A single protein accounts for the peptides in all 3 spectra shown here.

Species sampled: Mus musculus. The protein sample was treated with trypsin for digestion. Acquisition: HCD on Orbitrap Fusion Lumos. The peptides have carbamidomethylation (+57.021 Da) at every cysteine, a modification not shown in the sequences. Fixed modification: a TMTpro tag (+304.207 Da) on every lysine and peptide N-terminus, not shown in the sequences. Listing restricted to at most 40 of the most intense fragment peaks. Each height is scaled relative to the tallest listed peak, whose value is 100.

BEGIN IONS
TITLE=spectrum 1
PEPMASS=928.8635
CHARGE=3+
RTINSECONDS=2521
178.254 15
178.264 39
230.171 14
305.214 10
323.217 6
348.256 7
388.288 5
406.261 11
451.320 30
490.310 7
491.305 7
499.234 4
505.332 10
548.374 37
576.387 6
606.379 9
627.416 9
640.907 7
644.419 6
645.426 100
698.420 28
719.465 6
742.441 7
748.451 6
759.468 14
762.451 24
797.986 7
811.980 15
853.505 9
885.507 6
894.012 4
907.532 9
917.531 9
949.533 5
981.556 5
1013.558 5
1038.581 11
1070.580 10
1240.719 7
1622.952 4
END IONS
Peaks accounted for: y1 (451.320), y2 (548.374), y3 (645.426), y3^2+ (323.217), y4 (759.468), b1 (406.261), b2 (505.332), b3 (606.379), b4 (719.465), b5^2+ (576.387), b6^2+ (640.907), b7^2+ (698.420), b8^2+ (762.451), b9 (1622.952), b9^2+ (811.980), b10^2+ (885.507), b11^2+ (949.533), b12^2+ (1013.558), b13^2+ (1070.580), y3-18 (627.416), y4-17 (742.441), prec-64^3+ (907.532), intact tag (305.214)
Match: TVTIKEDQVM(ox)QQNPPK [99%]

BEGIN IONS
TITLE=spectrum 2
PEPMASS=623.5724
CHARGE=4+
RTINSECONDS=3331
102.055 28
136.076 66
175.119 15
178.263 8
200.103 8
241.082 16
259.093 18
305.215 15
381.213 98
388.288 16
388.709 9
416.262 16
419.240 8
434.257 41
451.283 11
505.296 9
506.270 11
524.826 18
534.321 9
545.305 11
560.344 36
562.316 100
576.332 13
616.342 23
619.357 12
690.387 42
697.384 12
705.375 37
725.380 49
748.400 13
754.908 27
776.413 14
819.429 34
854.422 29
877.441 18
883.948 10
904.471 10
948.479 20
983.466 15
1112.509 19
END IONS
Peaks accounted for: y1 (175.119), y3 (416.262), y4 (545.305), y5 (616.342), y6^2+ (524.826), y7^2+ (560.344), y9^2+ (690.387), y10^2+ (754.908), y11^2+ (819.429), y12^2+ (883.948), b1 (434.257), b2 (562.316), b3 (725.380), b4 (854.422), b5 (983.466), b6 (1112.509), a2 (534.321), a3 (697.384), int EE-18 (241.082), int EE (259.093), imm. E (102.055), imm. Y (136.076), intact tag (305.215)
Match: EQYEEEMEAKAELQR [99%]

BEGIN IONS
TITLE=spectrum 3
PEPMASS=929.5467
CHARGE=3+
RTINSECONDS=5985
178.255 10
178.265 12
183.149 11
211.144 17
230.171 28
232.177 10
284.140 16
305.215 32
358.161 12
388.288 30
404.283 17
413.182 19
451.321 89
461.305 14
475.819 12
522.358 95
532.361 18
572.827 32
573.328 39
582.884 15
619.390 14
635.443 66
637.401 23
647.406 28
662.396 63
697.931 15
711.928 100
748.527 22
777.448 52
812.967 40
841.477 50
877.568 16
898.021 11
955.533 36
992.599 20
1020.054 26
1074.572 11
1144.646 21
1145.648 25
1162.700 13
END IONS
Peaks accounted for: y1 (451.321), y2 (522.358), y3 (635.443), y4 (748.527), y5 (877.568), y6 (992.599), y8 (1162.700), b1 (404.283), b3^2+ (475.819), b4^2+ (532.361), b5^2+ (582.884), b6^2+ (647.406), b7^2+ (711.928), b8^2+ (777.448), b9^2+ (812.967), b10^2+ (841.477), b11^2+ (898.021), b12^2+ (955.533), b13^2+ (1020.054), int LDE (358.161), intact tag (305.215)
Match: VKNLTEEMAGLDEIIAK [99%]

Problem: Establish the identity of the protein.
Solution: Myosin-6 (Myh6, Q02566).